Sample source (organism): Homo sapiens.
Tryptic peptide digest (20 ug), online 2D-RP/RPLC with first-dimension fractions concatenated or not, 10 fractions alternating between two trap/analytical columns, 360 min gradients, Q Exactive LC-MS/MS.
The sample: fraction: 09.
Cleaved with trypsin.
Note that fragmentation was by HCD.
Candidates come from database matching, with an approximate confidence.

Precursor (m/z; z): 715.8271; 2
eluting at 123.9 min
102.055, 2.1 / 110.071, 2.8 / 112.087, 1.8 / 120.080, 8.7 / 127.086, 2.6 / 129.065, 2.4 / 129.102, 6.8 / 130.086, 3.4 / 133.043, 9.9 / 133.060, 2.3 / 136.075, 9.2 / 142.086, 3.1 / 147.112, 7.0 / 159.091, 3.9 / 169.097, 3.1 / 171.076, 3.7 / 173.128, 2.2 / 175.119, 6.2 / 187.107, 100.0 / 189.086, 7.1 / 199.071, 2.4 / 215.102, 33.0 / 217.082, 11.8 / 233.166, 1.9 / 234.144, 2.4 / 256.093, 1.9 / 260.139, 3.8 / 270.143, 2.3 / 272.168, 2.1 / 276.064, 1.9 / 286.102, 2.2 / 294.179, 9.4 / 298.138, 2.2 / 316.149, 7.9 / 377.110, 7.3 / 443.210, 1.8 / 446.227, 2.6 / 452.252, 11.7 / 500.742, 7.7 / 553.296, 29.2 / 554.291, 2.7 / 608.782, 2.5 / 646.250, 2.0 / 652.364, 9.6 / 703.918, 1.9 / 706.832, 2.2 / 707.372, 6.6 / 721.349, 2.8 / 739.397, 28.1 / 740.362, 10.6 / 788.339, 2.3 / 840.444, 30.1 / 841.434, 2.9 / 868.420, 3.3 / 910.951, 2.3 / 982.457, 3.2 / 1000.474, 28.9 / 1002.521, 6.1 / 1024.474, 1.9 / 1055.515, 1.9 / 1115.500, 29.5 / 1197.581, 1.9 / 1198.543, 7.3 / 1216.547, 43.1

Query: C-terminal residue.
Lysine (K).

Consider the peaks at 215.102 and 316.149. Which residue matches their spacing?
The residue matching the gap of 101.047 is threonine (T), residue mass 101.048.

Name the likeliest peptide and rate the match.
DVTDC[Carbamidomethyl]TSVTGTFK, 0.99

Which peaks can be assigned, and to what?
ion	m/z
F immonium	120.08
y1-H2O+	129.10
y1-NH3+	130.09
C(cam) immonium	133.04
y1+	147.11
TS-H2O internal	171.08
a2+	187.11
TS internal	189.09
TD-H2O internal	199.07
b2+	215.10
TD internal	217.08
DC[Carbamidomethyl] internal	276.06
y2+	294.18
b3-H2O+	298.14
b3+	316.15
TDC[Carbamidomethyl] internal	377.11
y4+	452.25
y9++	500.74
y5+	553.30
y11++	608.78
y6+	652.36
y7+	739.40
y8+	840.44
y9-H2O+	982.46
y9+	1000.47
y10+	1115.50
y11-H2O+	1198.54
y11+	1216.55

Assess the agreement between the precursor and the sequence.
The m/z should be 715.8270 in theory, so the error is +0.1 ppm.

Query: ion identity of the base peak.
The ion observed at m/z 187.107 is a2+. It represents the first 2 residues (DV), charge 1+, minus CO.